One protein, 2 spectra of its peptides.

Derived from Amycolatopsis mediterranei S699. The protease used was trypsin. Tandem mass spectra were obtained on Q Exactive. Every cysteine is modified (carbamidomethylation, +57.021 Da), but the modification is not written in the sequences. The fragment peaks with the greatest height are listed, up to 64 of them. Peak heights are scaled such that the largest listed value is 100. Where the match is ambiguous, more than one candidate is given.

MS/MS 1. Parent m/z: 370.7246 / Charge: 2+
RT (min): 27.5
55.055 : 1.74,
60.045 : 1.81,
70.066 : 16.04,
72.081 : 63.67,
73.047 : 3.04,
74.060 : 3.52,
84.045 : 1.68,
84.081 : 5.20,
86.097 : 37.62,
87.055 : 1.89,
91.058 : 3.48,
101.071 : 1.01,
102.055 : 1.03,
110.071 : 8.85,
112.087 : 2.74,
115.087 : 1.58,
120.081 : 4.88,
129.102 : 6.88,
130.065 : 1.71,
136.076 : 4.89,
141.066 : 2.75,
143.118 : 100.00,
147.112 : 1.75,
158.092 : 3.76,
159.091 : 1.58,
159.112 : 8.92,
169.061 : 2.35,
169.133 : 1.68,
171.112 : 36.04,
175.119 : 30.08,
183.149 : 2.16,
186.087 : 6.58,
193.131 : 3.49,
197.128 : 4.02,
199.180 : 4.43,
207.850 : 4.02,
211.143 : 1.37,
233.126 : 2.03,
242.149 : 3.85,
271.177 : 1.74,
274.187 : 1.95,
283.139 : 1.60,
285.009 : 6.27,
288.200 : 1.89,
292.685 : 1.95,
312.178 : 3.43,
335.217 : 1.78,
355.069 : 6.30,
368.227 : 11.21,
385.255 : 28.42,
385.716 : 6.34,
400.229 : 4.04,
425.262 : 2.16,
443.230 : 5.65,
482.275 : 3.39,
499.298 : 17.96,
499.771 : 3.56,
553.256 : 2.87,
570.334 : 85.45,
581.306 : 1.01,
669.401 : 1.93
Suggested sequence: AVANPLR
Reliability: secure, 99%
Ion assignments: 70.066 -> immonium P, 72.081 -> immonium V, 86.097 -> immonium L/I, 87.055 -> immonium N, 112.087 -> immonium R-NH3, 143.118 -> a2, 158.092 -> y1-NH3, 171.112 -> b2, 175.119 -> y1, 183.149 -> int(PL-CO), 186.087 -> int(AN), 211.143 -> int(PL), 242.149 -> b3, 271.177 -> y2-NH3, 283.139 -> int(ANP), 288.200 -> y2, 368.227 -> y3-NH3, 385.255 -> y3, 482.275 -> y4-NH3, 499.298 -> y4, 570.334 -> y5, 669.401 -> y6

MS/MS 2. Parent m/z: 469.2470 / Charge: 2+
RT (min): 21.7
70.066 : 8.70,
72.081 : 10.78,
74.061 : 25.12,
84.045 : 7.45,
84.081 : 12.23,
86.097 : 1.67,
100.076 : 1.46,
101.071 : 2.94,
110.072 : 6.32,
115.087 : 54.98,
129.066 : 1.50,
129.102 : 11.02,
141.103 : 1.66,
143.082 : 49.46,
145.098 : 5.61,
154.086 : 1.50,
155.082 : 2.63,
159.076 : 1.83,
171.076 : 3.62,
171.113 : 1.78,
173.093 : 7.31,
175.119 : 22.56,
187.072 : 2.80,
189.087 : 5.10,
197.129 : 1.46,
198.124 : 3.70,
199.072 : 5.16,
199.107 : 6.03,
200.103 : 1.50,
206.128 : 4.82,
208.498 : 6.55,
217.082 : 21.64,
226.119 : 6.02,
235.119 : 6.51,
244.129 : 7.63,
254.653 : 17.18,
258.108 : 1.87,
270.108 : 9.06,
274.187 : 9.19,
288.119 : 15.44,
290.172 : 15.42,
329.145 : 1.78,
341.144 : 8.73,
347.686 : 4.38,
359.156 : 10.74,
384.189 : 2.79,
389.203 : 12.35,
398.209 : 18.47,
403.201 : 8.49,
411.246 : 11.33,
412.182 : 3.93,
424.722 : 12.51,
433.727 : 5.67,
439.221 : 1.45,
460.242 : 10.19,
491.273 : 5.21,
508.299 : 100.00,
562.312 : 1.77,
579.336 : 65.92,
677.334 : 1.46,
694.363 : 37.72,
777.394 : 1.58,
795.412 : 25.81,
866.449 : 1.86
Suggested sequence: AATDAPHVR
Reliability: secure, 99%
Ion assignments: 70.066 -> immonium P, 72.081 -> immonium V, 74.061 -> immonium T, 110.072 -> immonium H, 115.087 -> a2, 143.082 -> b2, 145.098 -> int(AT-CO), 155.082 -> int(AT-H2O), 159.076 -> int(DA-CO), 173.093 -> int(AT), 175.119 -> y1, 187.072 -> int(DA), 189.087 -> int(TD-CO), 199.072 -> int(TD-H2O), 217.082 -> int(TD), 226.119 -> b3-H2O, 235.119 -> int(PH), 244.129 -> b3, 254.653 -> y4 2+, 270.108 -> int(ATD-H2O), 274.187 -> y2, 288.119 -> int(ATD), 290.172 -> y5 2+, 341.144 -> b4-H2O, 347.686 -> y6 2+, 359.156 -> b4, 389.203 -> y7-H2O 2+, 398.209 -> y7 2+, 411.246 -> y3, 412.182 -> b5-H2O, 424.722 -> y8-H2O 2+, 433.727 -> y8 2+, 460.242 -> p-H2O 2+, 491.273 -> y4-NH3, 508.299 -> y4, 562.312 -> y5-NH3, 579.336 -> y5, 677.334 -> y6-NH3, 694.363 -> y6, 777.394 -> y7-H2O, 795.412 -> y7, 866.449 -> y8

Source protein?
AB hydrolase-1 domain-containing protein (RAM_16570, A0A9R0NW96).

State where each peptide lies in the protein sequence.
AVANPLR (35-41), AATDAPHVR (76-84).

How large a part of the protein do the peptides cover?
Of 234 residues, they cover 16 (7%).